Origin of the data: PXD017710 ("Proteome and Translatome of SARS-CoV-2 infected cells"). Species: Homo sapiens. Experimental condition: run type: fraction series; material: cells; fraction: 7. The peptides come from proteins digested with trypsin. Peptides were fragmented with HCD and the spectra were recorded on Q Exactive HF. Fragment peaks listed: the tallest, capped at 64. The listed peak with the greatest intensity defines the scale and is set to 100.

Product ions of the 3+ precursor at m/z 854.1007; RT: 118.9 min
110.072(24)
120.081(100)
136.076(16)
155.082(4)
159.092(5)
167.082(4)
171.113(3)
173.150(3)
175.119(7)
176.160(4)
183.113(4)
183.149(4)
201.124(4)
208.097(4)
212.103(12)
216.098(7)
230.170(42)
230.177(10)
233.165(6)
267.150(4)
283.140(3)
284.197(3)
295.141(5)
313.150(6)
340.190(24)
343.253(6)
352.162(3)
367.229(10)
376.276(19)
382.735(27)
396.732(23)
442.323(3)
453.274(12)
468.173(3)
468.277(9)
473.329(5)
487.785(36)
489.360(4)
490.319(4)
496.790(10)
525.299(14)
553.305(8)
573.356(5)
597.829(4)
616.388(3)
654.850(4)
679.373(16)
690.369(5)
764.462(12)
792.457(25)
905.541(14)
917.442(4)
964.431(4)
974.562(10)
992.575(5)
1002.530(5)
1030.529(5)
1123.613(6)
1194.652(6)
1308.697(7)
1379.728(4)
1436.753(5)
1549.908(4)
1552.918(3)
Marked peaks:
367.229 → b1
468.277 → b2
525.299 → b3
679.373 → b5
340.190 → b5++
792.457 → b6
396.732 → b6++
905.541 → b7
453.274 → b7++
992.575 → b8
496.790 → b8++
1123.613 → b9
1194.652 → b10
597.829 → b10++
1308.697 → b11
654.850 → b11++
1379.728 → b12
690.369 → b12++
1436.753 → b13
974.562 → b8-H2O
487.785 → b8-H2O++
553.305 → b9-H2O++
764.462 → a6
155.082 → int(GP)
171.113 → int(GI)
183.113 → int(LS-H2O)
201.124 → int(LS)
212.103 → int(PN)
216.098 → int(NT)
284.197 → int(GIL)
295.141 → int(PNT-H2O)
313.150 → int(PNT)
110.072 → immonium H
120.081 → immonium F
230.170 → intact tag
Rank 1: [TMT6plex]-HTGPGILSMANAGPNTNGSQFFI [0.99]
Matched intensity: 73% | Cleavages seen: 12 of 22 | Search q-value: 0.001 | Taxon: Homo sapiens | Measured neutral mass: 2559.280 Da | Order not shown by the fragments: P4-G5, P14-I23